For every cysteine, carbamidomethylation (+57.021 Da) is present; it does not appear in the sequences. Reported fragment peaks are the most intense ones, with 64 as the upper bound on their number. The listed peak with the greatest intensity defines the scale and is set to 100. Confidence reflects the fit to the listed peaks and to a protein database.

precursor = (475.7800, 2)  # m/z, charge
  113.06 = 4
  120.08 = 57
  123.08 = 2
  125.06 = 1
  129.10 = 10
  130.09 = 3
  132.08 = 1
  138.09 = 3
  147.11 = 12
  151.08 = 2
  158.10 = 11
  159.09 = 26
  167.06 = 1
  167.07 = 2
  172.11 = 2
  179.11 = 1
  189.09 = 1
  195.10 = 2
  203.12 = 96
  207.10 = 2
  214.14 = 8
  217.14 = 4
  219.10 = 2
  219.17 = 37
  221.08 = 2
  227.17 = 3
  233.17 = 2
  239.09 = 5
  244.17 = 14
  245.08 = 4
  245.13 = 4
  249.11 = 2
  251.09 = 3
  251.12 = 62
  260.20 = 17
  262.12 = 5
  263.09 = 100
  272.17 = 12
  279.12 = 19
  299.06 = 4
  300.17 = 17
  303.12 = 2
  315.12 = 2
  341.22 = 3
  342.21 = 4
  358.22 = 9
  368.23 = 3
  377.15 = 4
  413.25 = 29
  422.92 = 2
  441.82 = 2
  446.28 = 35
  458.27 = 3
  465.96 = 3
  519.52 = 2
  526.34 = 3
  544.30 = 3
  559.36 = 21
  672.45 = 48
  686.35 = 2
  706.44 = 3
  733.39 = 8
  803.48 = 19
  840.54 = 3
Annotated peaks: y1 = 147.11, y2 = 260.20, y3 = 446.28, y4 = 559.36, y5 = 672.45, y6 = 803.48, b2 = 279.12, y1-H2O = 129.10, y1-NH3 = 130.09, a2 = 251.12, internal MI-CO = 217.14, internal IL = 227.17, internal MI = 245.13, internal LW-CO = 272.17, internal LW = 300.17, internal MIL = 358.22, internal ILW = 413.25, internal ILWL = 526.34, internal MILW = 544.30, F immonium = 120.08, W immonium = 159.09
First choice: FMILWLK
How sure: secure, 99%
Modifications: none
Elemental formula: C49H75N9O8S
Theoretical neutral mass: 949.5459 Da
Share of listed intensity explained: 53%
Cleavages seen: 6 of 6
Observed mass: 949.545 Da
Stretches of unproven order: none

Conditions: Sample: Homo sapiens. Fragmentation technique: HCD.